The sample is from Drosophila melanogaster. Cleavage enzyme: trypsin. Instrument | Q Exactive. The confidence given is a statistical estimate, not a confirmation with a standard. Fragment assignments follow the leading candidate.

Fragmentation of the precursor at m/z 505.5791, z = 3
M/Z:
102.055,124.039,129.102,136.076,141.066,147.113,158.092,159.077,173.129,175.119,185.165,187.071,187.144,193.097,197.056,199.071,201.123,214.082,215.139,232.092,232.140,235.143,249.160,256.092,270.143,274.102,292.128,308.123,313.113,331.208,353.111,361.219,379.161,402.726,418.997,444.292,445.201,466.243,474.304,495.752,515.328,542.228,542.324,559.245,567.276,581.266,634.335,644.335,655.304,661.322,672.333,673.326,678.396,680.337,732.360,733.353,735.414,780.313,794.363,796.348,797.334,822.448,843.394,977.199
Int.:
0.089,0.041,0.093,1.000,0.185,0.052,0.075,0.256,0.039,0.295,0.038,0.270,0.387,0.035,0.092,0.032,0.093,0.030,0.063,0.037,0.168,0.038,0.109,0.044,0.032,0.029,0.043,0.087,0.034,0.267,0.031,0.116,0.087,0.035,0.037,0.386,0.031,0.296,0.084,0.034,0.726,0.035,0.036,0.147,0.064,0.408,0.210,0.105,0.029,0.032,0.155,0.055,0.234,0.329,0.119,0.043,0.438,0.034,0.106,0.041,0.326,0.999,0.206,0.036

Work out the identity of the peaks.
175.119 y1, 466.243 y3, 581.266 y4, 680.337 y5, 843.394 y6, 445.201 b4, 559.245 b5, 672.333 b6, 158.092 y1-NH3, 542.228 b5-NH3, 655.304 b6-NH3, 644.335 a6, 136.076 imm. Y

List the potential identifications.
* SNKDNIYVDYQR (firm)
Likely co-fragmented peptide: GESGYAIVGR (2+, m/z 504.76): 187.071 b2, 232.140 y2, 274.102 b3, 331.208 y3, 444.292 y4, 515.328 y5, 678.396 y6, 735.414 y7, 822.448 y8